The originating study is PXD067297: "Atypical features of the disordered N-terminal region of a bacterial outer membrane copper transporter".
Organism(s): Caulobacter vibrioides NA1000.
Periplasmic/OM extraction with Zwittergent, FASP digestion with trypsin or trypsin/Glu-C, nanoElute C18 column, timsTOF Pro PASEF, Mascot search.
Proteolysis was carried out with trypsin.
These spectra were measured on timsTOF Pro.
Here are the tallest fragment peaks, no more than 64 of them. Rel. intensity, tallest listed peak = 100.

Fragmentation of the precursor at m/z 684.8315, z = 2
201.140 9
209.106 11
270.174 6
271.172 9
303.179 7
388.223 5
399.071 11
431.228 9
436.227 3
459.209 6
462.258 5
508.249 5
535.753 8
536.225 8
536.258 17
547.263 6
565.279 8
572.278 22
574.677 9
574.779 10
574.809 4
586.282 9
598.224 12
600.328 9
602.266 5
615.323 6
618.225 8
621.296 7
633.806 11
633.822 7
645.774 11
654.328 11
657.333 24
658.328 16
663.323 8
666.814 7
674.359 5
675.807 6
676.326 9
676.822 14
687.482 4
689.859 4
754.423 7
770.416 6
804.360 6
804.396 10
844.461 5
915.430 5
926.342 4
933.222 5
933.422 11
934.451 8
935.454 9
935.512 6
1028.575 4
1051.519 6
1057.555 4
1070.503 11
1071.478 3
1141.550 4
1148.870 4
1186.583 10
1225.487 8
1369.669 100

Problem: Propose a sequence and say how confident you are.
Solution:
- NLAHEFGPDNVR - 99%

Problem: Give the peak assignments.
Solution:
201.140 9 ?
209.106 11 ?
270.174 6 ?
271.172 9 a3
303.179 7 ?
388.223 5 y3
399.071 11 ?
431.228 9 ?
436.227 3 b4
459.209 6 ?
462.258 5 ?
508.249 5 ?
535.753 8 y9^2
536.225 8 ?
536.258 17 ?
547.263 6 b5-18
565.279 8 b5
572.278 22 ?
574.677 9 ?
574.779 10 ?
574.809 4 ?
586.282 9 ?
598.224 12 ?
600.328 9 ?
602.266 5 ?
615.323 6 ?
618.225 8 ?
621.296 7 ?
633.806 11 ?
633.822 7 ?
645.774 11 ?
654.328 11 ?
657.333 24 y6
658.328 16 ?
663.323 8 ?
666.814 7 ?
674.359 5 ?
675.807 6 ?
676.326 9 parent-17^2
676.822 14 parent-17^2 13C
687.482 4 ?
689.859 4 ?
754.423 7 ?
770.416 6 ?
804.360 6 ?
804.396 10 y7
844.461 5 ?
915.430 5 y8-18
926.342 4 ?
933.222 5 ?
933.422 11 ?
934.451 8 ?
935.454 9 ?
935.512 6 ?
1028.575 4 ?
1051.519 6 ?
1057.555 4 ?
1070.503 11 y9
1071.478 3 ?
1141.550 4 y10
1148.870 4 ?
1186.583 10 ?
1225.487 8 ?
1369.669 100 ?

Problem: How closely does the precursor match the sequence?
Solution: By calculation the m/z is 684.8364, which means an error of -7.1 ppm.

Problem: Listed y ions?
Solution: y3, y6, y7, y9 and y10.